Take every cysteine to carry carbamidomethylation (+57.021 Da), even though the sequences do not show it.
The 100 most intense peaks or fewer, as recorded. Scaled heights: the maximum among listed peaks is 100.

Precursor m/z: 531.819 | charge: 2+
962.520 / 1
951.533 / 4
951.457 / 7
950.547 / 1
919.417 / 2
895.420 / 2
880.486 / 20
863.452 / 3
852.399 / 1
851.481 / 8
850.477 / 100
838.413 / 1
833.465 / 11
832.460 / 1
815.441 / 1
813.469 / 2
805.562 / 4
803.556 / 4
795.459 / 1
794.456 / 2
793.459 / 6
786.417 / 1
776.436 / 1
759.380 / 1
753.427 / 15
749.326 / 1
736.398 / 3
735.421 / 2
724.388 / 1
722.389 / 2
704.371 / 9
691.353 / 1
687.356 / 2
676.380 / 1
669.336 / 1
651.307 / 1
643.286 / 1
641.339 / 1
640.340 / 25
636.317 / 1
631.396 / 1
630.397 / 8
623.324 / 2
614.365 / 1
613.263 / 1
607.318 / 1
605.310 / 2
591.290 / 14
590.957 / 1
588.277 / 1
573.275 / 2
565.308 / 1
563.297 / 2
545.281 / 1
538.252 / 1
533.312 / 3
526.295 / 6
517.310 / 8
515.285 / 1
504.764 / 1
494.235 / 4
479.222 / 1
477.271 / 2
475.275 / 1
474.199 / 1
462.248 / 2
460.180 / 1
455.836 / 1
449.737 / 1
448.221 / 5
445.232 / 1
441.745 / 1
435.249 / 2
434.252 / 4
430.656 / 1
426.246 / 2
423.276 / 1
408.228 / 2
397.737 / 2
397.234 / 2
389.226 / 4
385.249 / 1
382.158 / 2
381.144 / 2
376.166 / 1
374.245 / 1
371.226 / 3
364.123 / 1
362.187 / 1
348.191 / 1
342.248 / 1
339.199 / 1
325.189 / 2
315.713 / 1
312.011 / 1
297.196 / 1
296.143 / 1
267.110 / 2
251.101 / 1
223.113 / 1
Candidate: LVPLNHELK - 0.99
Mods: none | Molecular formula: C49H83N13O13 | Explained intensity: 54% | Bond coverage: 5 of 8 | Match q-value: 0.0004 | Neutral mass: 1061.623 Da
Marked peaks:
| m/z | ion |
|---|---|
| 850.477 | y7 |
| 640.340 | y5 |
| 753.427 | y6 |
| 591.290 | int PLNHE |
| 704.371 | int PLNHEL |
| 851.481 | y7 iso1 |
| 526.295 | y4 |
| 494.235 | int LNHE |
| 736.398 | y6-NH3 |
| 371.226 | y3-H2O |
| 325.189 | int PLN |
| 267.110 | int HE |
| 462.248 | int PLNH |
| 735.421 | y6-H2O |
| 832.460 | y7-H2O |
| 641.339 | y5 iso1 |
| 475.275 | y8++ |
| 786.417 | b7-NH3 |

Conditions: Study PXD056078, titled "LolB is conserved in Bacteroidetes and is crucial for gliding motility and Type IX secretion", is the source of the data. The sample derives from Flavobacterium johnsoniae. Protease: trypsin. Which instrument? timsTOF Pro.